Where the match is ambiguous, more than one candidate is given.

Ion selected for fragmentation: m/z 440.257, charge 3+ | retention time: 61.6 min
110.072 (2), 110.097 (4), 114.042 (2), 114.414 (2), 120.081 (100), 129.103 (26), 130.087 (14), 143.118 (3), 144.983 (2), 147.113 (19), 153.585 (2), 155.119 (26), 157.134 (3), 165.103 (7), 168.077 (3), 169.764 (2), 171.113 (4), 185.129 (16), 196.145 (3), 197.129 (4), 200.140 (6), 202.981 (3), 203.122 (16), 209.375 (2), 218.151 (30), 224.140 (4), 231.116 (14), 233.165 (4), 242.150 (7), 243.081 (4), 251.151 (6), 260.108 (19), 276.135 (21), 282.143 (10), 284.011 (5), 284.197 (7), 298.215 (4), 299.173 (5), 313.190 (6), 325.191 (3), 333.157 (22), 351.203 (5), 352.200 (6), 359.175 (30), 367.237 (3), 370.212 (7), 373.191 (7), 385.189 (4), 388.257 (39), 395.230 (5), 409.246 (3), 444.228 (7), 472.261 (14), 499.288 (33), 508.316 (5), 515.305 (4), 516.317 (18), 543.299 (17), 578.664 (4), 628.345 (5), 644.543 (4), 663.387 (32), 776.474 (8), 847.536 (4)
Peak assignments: {"y1 +K": 147.11, "y2 +A": 218.15, "y4 +GI": 388.26, "y5 +Q": 516.32, "y6 +F": 663.39, "y7 +L": 776.47, "b2 +VM": 231.12, "b3 +Q": 359.18, "b4 +L": 472.26, "b5 +A": 543.30, "y1-H2O": 129.10, "y1-NH3": 130.09, "y2-H2O": 200.14, "y5-NH3": 499.29, "a2": 203.12, "a5": 515.31, "internal GI-CO": 143.12, "internal LA-CO": 157.13, "internal GI": 171.11, "internal LA": 185.13, "internal QL": 242.15, "internal MQ": 260.11, "internal FQ": 276.14, "internal LAL": 298.22, "internal QGI": 299.17, "internal QLA": 313.19, "internal FQG": 333.16, "internal QGIA": 370.21, "internal MQL": 373.19, "internal MQLA": 444.23, "Imm-F": 120.08}
Proposed sequence: VMQLALFQGIAK
Estimated confidence: 99%
Lower-ranked matches: none
Modified residues: none; Calculated mass: 1317.7479 Da; Backbone bonds with an ion: 9 of 11; From protein: Peptidylprolyl isomerase domain and WD repeat-containing protein 1 (PPWD1, Q96BP3); Protein's organism: Homo sapiens; Residues the ladder does not order: V1-M2, G9-I10

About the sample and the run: The sample is from Homo sapiens. enzyme=trypsin. Fragmentation mode: HCD.